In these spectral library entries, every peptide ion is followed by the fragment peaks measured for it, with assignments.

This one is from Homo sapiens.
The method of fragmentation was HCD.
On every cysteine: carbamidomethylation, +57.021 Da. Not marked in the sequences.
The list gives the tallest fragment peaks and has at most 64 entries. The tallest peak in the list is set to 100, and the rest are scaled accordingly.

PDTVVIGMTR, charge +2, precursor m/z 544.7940
1) 110.072, 2
2) 120.081, 3
3) 129.103, 4
4) 136.076, 4
5) 141.103, 4
6) 147.113, 2
7) 155.119, 5
8) 158.093, 3 [y_1-NH3]
9) 167.082, 3
10) 173.129, 6 [internal TV-CO]
11) 175.120, 17 [y_1]
12) 183.113, 3 [internal TV-H2O]
13) 185.093, 23 [a_2]
14) 185.165, 2 [internal VI-CO]
15) 187.145, 8
16) 197.130, 4
17) 201.125, 6 [internal TV]
18) 213.088, 50 [b_2]
19) 213.160, 2 [internal VI]
20) 215.140, 6
21) 217.083, 6 [internal DT]
22) 259.140, 7 [y_2-NH3]
23) 270.110, 7
24) 270.146, 3
25) 270.182, 3 [internal VIG]
26) 272.173, 3
27) 276.169, 4 [y_2]
28) 282.181, 4 [internal TVV-H2O]
29) 294.952, 3
30) 296.125, 32 [b_3-H2O]
31) 298.141, 5
32) 300.193, 4 [internal TVV]
33) 314.136, 39 [b_3]
34) 323.172, 6
35) 341.182, 4
36) 349.188, 4
37) 367.199, 17
38) 369.178, 6
39) 385.211, 11 [a_4]
40) 395.194, 19 [b_4-H2O]
41) 407.208, 4 [y_3]
42) 413.204, 15 [b_4]
43) 429.193, 2
44) 447.203, 7 [y_4-NH3]
45) 455.264, 3
46) 464.231, 55 [y_4]
47) 484.278, 10 [a_5]
48) 494.262, 5 [b_5-H2O]
49) 512.274, 7 [b_5]
50) 560.293, 10 [y_5-NH3]
51) 577.315, 70 [y_5]
52) 642.352, 3
53) 659.360, 3 [y_6-NH3]
54) 675.326, 2
55) 676.384, 100 [y_6]
56) 772.375, 7
57) 775.453, 29 [y_7]
58) 778.398, 3
59) 858.494, 2 [y_8-H2O]
60) 873.424, 3
61) 876.500, 43 [y_8]
62) 948.510, 2
63) 973.522, 7 [y_9-H2O]
64) 991.529, 27 [y_9]
Conf.: confident, 99%

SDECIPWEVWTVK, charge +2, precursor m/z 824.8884
1) 120.081, 9
2) 129.103, 6 [y_1-H2O]
3) 130.087, 3 [y_1-NH3]
4) 133.043, 2 [imm(C(cam))]
5) 136.076, 5
6) 147.113, 10 [y_1]
7) 175.072, 3 [a_2]
8) 203.067, 15 [b_2]
9) 230.077, 2
10) 244.166, 7
11) 245.076, 3 [internal DE]
12) 246.127, 3
13) 247.144, 2
14) 270.145, 3
15) 272.071, 3 [internal EC-H2O]
16) 278.153, 6
17) 284.139, 2 [internal PW]
18) 290.080, 13 [internal EC]
19) 314.099, 5 [b_3-H2O]
20) 332.108, 17 [b_3]
21) 347.229, 5 [y_3]
22) 349.135, 10
23) 383.117, 4
24) 401.130, 25
25) 405.107, 2 [internal DEC]
26) 413.181, 10 [internal PWE]
27) 424.194, 2
28) 425.221, 3
29) 464.145, 2 [a_4]
30) 474.129, 3 [b_4-H2O]
31) 486.221, 3
32) 492.140, 22 [b_4]
33) 512.250, 12 [internal PWEV]
34) 514.215, 7
35) 523.276, 2
36) 533.311, 12 [y_4]
37) 574.240, 2
38) 577.233, 6 [a_5]
39) 605.225, 3 [b_5]
40) 632.379, 7 [y_5]
41) 641.296, 2
42) 670.337, 3
43) 681.852, 5
44) 694.359, 2
45) 698.328, 7 [internal PWEVW]
46) 761.424, 4 [y_6]
47) 781.364, 7 [y_12++]
48) 799.369, 6
49) 816.331, 3
50) 816.814, 3
51) 880.432, 6
52) 888.481, 13
53) 889.474, 18
54) 947.493, 5 [y_7]
55) 972.459, 2
56) 1026.543, 5 [y_8-H2O]
57) 1044.551, 100 [y_8]
58) 1093.560, 2
59) 1101.404, 2
60) 1157.639, 10 [y_9]
61) 1307.457, 2
62) 1318.693, 2
63) 1333.680, 2
64) 1362.691, 3
Conf.: confident, 99%